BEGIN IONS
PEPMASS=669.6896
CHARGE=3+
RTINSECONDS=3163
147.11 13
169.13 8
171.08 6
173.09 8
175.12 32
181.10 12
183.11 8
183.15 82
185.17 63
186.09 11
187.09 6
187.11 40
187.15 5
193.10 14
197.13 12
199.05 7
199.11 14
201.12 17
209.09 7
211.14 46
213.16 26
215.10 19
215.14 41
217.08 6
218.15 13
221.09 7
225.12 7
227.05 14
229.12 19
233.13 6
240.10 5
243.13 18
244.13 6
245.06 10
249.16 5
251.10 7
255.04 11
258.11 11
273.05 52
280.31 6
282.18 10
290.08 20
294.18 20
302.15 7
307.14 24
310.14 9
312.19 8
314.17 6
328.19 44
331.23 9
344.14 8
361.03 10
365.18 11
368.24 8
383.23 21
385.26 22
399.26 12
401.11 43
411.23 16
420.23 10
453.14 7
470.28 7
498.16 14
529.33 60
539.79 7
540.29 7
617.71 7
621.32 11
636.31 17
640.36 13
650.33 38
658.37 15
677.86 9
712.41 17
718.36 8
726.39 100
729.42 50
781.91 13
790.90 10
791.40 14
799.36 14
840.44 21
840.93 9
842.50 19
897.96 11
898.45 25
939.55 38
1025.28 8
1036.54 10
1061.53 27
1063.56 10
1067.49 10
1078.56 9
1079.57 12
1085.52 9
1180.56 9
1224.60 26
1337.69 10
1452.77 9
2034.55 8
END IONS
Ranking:
1. VLDVEPLYGYESTRPLR | 99%
Modifications: none; Chemical formula: C91H143N23O28; Monoisotopic mass: 2006.0473 Da; Share of listed intensity explained: 29%; Backbone bonds with an ion: 9 of 16; Protein: TBP-associated factor 6 (MMYC01_207802, A0A175VWR7); Position in protein: 73-89; Neutral mass: 2006.047 Da
Fragment ions: 726.39: y12^2+, 185.17: a2, 328.19: b3, 175.12: y1, 1061.53: y9-NH3, 1224.60: y10-NH3, 213.16: b2, 385.26: y3, 840.44: y14^2+, 712.41: y6-NH3, 791.40: y13^2+ iso1, 781.91: y13-H2O^2+, 1079.57: y9 iso1, 897.96: y15^2+, 621.32: y10^2+, 790.90: y13^2+, 1337.69: y11-NH3, 677.86: y11^2+, 1078.56: y9, 344.14: internal DVE, 540.29: y9^2+ iso1, 539.79: y9^2+

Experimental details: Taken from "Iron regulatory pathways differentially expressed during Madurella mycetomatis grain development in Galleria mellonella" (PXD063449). The sample was obtained from Madurella mycetomatis. The digest was prepared with trypsin. How were the spectra acquired? On Q Exactive, using HCD.